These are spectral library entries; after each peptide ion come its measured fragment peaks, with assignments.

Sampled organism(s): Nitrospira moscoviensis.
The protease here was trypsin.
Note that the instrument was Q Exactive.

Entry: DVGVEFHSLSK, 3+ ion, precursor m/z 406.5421
86.097 28 = imm. L/I; 88.040 4 = a1; 90.948 5; 91.055 5; 102.055 11 = imm. E; 110.071 33 = imm. H;
117.591 5; 120.080 13 = imm. F; 127.086 9; 129.102 91 = y1-H2O; 130.086 9 = y1-NH3; 133.076 4;
136.075 14; 142.086 15; 142.334 3; 147.113 17 = y1; 153.591 6; 153.931 4;
157.096 18; 157.133 4; 161.317 3; 163.032 4; 164.039 14; 165.047 15;
166.061 5; 169.097 9; 175.118 8; 179.947 5; 181.926 6; 184.132 3;
187.107 100 = a2; 201.122 6; 209.061 5; 215.102 9 = b2; 223.063 14; 231.380 4;
234.144 5 = y2; 237.096 6; 249.125 4; 254.887 5; 285.134 3; 286.164 4 = y5 2+;
299.061 5; 301.057 8; 326.063 10; 372.167 5 = FHS internal; 395.198 4; 414.173 5 = EFH internal;
415.215 5 = y7-H2O 2+; 434.259 9 = y4; 435.716 5; 463.234 7; 470.373 5; 488.087 8;
501.202 4; 571.313 6 = y5; 796.568 4; 847.413 10; 861.425 4; 902.188 5;
928.687 4
Match probability: 0.99

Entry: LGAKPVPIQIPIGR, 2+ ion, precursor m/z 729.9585
129.102 100; 143.117 1 = a2; 155.117 1; 169.133 4 = PV-CO internal; 171.112 9 = b2; 175.118 2 = y1;
183.148 5 = PI-CO internal; 197.128 4 = PV internal; 198.879 1; 200.138 21 = AK internal; 211.143 1 = PI internal; 239.150 1;
242.148 4 = b3; 257.159 8 = GAK internal; 307.210 2; 325.223 3 = KPV internal; 339.201 6 = PIQ internal; 352.232 2 = b4-H2O;
370.243 3 = b4; 424.287 1; 425.248 3 = y4-NH3; 442.274 8 = y4; 447.278 4 = y8 2+; 452.284 2 = PIQI internal;
453.281 2; 467.295 3 = b5; 535.319 2 = PVPIQ internal; 555.355 2 = y5; 566.364 4 = b6; 609.384 1 = y11 2+;
609.884 1 = y11 2+ 13C; 648.402 3 = PVPIQI internal; 683.412 3 = y6; 836.273 1; 876.505 1; 893.552 34 = y8;
976.724 1; 992.601 4; 1072.632 1 = y10-NH3; 1089.672 73 = y10
Match probability: 0.99

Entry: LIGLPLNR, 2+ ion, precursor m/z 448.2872
62.613 5; 65.373 4; 70.065 36 = imm. P; 71.086 6; 72.081 23; 72.541 16;
72.546 17; 72.555 7; 74.489 5; 75.263 6; 79.959 6; 84.045 31;
84.081 16; 85.102 8; 86.097 100 = imm. L/I; 91.058 43; 92.918 7; 93.054 7;
96.946 9; 97.852 5; 98.984 13; 101.071 30; 105.834 5; 117.600 6;
120.081 18; 129.066 17; 129.102 27; 149.023 27; 153.356 6; 161.655 7;
167.055 17; 169.051 5; 175.119 17 = y1; 178.276 5; 199.180 42 = a2; 200.102 7;
204.231 6; 209.074 6; 223.063 14; 225.041 14; 225.061 11; 226.042 10;
227.101 11; 227.173 5 = b2; 272.176 7; 278.926 6; 283.886 10; 284.195 7 = b3;
326.169 15; 359.026 11; 360.028 27; 361.025 38; 362.023 39; 436.352 6;
462.339 7; 470.378 6; 472.261 6; 482.271 11 = y4-NH3; 499.296 25 = y4; 669.397 32 = y6
Match probability: 0.95

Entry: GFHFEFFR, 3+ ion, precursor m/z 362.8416
84.045 3 = imm. E-H2O; 85.101 3; 87.241 2; 95.086 1; 97.065 2; 99.044 3;
101.060 2; 102.055 3 = imm. E; 109.065 6; 110.071 12 = imm. H; 117.587 2; 120.081 35 = imm. F;
120.089 2; 123.080 5; 127.075 2; 139.703 1; 147.980 2; 166.059 2;
174.878 2; 175.118 7 = y1; 177.102 3 = a2; 184.017 2; 209.048 2; 221.153 3;
237.148 6; 251.045 100; 257.139 4; 273.184 5; 285.134 3; 288.028 2;
291.194 16; 322.186 11 = y2; 324.144 3 = b3-H2O; 324.735 2; 336.802 2; 342.154 4 = b3;
441.717 2 = y6 2+; 469.255 4 = y3; 493.333 2; 580.278 2 = y4-H2O; 741.561 2; 745.354 2 = y5;
836.206 2; 994.977 2
Match probability: 0.99